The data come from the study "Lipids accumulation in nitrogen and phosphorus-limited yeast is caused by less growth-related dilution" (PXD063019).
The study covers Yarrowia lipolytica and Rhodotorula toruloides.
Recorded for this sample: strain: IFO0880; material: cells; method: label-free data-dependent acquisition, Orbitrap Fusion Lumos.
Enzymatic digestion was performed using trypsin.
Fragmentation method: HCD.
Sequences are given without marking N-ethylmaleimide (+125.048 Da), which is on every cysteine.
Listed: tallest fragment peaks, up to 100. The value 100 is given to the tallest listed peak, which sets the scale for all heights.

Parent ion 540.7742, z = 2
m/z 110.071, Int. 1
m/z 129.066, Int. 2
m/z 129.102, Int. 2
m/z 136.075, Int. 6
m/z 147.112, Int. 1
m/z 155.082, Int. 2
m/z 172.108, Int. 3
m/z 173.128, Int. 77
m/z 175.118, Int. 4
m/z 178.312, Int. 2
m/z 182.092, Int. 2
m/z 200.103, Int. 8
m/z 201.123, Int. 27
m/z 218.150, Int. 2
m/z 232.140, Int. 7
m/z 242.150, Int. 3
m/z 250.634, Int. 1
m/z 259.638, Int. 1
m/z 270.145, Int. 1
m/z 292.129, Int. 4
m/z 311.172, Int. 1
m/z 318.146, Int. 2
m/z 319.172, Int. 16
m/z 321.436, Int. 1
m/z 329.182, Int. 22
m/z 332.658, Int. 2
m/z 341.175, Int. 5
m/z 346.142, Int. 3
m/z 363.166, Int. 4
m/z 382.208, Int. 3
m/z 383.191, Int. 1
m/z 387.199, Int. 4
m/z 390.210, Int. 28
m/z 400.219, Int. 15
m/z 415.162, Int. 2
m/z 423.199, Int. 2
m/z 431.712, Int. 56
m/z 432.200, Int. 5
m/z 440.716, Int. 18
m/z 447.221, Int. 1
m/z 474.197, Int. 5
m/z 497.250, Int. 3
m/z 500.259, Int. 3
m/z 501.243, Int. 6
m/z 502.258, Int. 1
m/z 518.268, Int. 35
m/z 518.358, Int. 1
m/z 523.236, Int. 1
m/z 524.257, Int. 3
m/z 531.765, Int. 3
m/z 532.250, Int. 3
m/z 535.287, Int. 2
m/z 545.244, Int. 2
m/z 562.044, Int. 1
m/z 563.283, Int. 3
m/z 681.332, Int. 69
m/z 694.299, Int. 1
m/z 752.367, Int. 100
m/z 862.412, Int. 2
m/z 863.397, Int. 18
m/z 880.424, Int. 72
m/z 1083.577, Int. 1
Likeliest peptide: SLQAYQASGR - 99%
Formula: C45H73N15O16; Mass error: -2.0 ppm; Intensity explained: 91%; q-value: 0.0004; Measured neutral mass: 1079.534 Da; Stretches of unproven order: S1-L2
Identified fragments: y7 752.367; a2 173.128; y8 880.424; y6 681.332; y8-H2O²⁺ 431.712; y5 518.268; y4 390.210; b2 201.123; b3 329.182; y8-NH3 863.397; y8²⁺ 440.716; y3 319.172; b4 400.219; QA internal 200.103; y2 232.140; imm Y 136.075; y5-NH3 501.243; y8-NH3²⁺ 432.200; y1 175.118; QAY internal 363.166; YQ internal 292.129; precursor-H2O²⁺ 531.765; LQ internal 242.150; QA-CO internal 172.108; b4-H2O 382.208; b5 563.283; y5-H2O 500.259; y8-H2O 862.412; a5 535.287; y6-NH3²⁺ 332.658; y5²⁺ 259.638; b3-H2O 311.172; b4-NH3 383.191; y5-H2O²⁺ 250.634